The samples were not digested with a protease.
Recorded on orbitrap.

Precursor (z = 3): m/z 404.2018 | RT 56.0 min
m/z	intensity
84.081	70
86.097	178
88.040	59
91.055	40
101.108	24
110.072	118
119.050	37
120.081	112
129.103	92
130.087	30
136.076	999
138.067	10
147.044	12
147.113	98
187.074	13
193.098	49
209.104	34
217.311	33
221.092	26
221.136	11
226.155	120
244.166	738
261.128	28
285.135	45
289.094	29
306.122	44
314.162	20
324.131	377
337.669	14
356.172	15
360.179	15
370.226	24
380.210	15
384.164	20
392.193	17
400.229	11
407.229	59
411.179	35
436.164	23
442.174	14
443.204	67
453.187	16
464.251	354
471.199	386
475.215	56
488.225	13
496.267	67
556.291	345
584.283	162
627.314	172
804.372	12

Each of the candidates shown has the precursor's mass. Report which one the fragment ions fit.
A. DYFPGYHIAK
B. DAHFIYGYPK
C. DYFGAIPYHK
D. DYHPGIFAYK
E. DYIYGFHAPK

Answer B: DAHFIYGYPK. Compare the matched b and y ions: 1 for A, 11 for B, 1 for C, 1 for D and 2 for E.

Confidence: 99%
Peaks accounted for: {"y1": 147.113, "y2": 244.166, "y3": 407.229, "y4": 464.251, "y5": 627.314, "y5 2+": 314.162, "b2": 187.074, "b3": 324.131, "b4": 471.199, "b5": 584.283, "b7": 804.372, "y1-H2O": 129.103, "y1-NH3": 130.087, "y2-H2O": 226.155, "b3-H2O": 306.122, "b4-H2O": 453.187, "b8-H2O 2+": 475.215, "a1": 88.040, "a4": 443.204, "a5": 556.291, "internal YG-CO": 193.098, "internal AH": 209.104, "internal YG": 221.092, "internal HF": 285.135, "internal AHF": 356.172, "immonium K-NH3": 84.081, "immonium L/I": 86.097, "immonium K": 101.108, "immonium H": 110.072, "immonium F": 120.081, "immonium Y": 136.076}